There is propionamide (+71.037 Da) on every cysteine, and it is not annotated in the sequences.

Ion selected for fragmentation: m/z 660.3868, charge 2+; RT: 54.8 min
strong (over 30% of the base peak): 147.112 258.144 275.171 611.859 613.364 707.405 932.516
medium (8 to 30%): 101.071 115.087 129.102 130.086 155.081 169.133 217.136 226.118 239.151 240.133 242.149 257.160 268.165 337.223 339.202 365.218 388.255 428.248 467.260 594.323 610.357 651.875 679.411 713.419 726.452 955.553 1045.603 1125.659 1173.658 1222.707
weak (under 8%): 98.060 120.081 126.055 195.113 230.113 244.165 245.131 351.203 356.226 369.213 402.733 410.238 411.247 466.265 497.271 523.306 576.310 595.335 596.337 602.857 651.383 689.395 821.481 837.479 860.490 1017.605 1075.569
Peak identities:
m/z 147.112: y1 +K
m/z 275.171: y2 +Q
m/z 388.255: y3 +I
m/z 613.364: y5 +PQ
m/z 726.452: y6 +I
m/z 955.553: y8 +TQ
m/z 1125.659: y10 +GL
m/z 1222.707: y11 +P
m/z 611.859: y11++
m/z 195.113: b2 +PP
m/z 365.218: b4 +GL
m/z 466.265: b5 +T
m/z 594.323: b6 +Q
m/z 707.405: b7 +I
m/z 932.516: b9 +PQ
m/z 1045.603: b10 +I
m/z 1173.658: b11 +Q
m/z 129.102: y1-H2O
m/z 130.086: y1-NH3
m/z 257.160: y2-H2O
m/z 258.144: y2-NH3
m/z 596.337: y5-NH3
m/z 837.479: y7-NH3
m/z 602.857: y11-H2O++
m/z 576.310: b6-H2O
m/z 689.395: b7-H2O
m/z 337.223: a4
m/z 679.411: a7
m/z 1017.605: a10
m/z 651.383: precursor-H2O++
m/z 651.875: precursor-NH3++
m/z 155.081: int(PG)
m/z 226.118: int(PQ)
m/z 230.113: int(TQ)
m/z 242.149: int(QI)
m/z 268.165: int(PGL)
m/z 339.202: int(QIP)
m/z 369.213: int(PGLT)
m/z 467.260: int(QIPQ)
m/z 497.271: int(PGLTQ)
m/z 610.357: int(PGLTQI)
m/z 101.071: imm. Q
Sequence: PPGLTQIPQIQK
ID confidence: confident, 99%
Elemental formula: C60H102N16O17
Intensity explained: 84%
Protein: Sodium/potassium-transporting ATPase subunit beta (ATP1B1, G3MWR4)
Position in protein: 74-85
Organism: Bos taurus
Peptide ends: one end was not made by the enzyme
Order not shown by the fragments: G3-L4, P8-Q9

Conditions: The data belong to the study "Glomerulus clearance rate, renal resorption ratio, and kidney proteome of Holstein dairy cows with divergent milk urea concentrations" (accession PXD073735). Source species: Bos taurus. Protein cleavage by trypsin. Spectra from Q Exactive HF.